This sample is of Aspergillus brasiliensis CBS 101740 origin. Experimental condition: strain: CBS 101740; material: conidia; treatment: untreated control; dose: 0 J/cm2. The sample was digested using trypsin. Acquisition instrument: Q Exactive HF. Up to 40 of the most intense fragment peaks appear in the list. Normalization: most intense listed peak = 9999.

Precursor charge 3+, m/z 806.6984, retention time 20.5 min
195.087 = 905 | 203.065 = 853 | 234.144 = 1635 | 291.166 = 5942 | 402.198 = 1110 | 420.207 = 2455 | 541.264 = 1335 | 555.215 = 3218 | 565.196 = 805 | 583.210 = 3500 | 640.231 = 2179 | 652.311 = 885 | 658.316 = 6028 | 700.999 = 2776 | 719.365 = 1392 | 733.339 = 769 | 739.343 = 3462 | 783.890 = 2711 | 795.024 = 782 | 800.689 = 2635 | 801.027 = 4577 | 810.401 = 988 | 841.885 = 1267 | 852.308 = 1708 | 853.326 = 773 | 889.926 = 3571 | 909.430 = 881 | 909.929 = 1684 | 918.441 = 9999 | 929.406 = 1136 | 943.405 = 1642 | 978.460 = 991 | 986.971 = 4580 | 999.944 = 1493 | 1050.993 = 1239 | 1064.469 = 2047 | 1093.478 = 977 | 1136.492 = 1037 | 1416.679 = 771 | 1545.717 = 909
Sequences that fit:
* SDDGAHGPDEKLDRDNYIQ(deam)GSK	99%
Monoisotopic mass: 2417.0731 Da | Backbone bonds with an ion: 14 of 21 | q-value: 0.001 | Source protein: Peptidase M20 dimerisation domain-containing protein (ASPBRDRAFT_164186, A0A1L9U3D3) | Measured neutral mass: 2417.073 Da
Identified fragments: 195.087: HG internal; 203.065: b2; 234.144: y2; 291.166: y3; 402.198: y4-H2O; 420.207: y4; 541.264: y9++; 555.215: a6; 565.196: b6-H2O; 583.210: b6; 640.231: b7; 700.999: y19+++; 719.365: y12++; 739.343: y20+++; 783.890: y13++; 800.689: precursor-H2O+++; 801.027: precursor-NH3+++; 810.401: y7; 852.308: b9; 889.926: y15++; 909.430: y16-H2O++; 909.929: y16-NH3++; 918.441: y16++; 943.405: b17++; 978.460: y17-NH3++; 986.971: y17++; 999.944: b18++; 1050.993: y19++; 1064.469: b19++; 1136.492: b21++